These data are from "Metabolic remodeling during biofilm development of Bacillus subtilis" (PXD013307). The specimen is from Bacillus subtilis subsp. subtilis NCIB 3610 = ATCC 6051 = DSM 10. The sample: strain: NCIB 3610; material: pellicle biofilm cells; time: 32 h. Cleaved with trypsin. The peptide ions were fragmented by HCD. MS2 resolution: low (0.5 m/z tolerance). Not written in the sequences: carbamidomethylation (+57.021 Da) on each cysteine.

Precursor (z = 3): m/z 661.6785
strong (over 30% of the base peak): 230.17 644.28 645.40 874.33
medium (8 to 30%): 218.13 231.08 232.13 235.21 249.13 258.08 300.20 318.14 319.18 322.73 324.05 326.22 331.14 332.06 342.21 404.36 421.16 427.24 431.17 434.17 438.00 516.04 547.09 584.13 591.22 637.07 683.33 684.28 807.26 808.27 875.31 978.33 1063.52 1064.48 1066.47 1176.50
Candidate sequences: {"KLNPMVYCGLYPIDTAK": "99%"}
Elemental formula: C90H143N21O25S2; Theoretical neutral mass: 1982.0005 Da; Mass error: +6.6 ppm; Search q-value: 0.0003; Protein: Elongation factor 4 (lepA, P37949); Protein's organism: Bacillus subtilis; Residues the ladder does not order: K1-M5, Y7-G9, P12-I13, A16-K17
Fragment assignments: y2 at 218.13; y3 at 319.18; y6^2 at 322.73; b6^2 at 342.21; y7^2 at 404.36; y4 at 434.17; b5 at 584.13; y6 at 644.28; b6 at 683.33; b6 iso1 at 684.28; y7 at 807.26; b15-18^2 at 874.33; b9 at 1063.52; b9 iso1 at 1064.48; b10 at 1176.50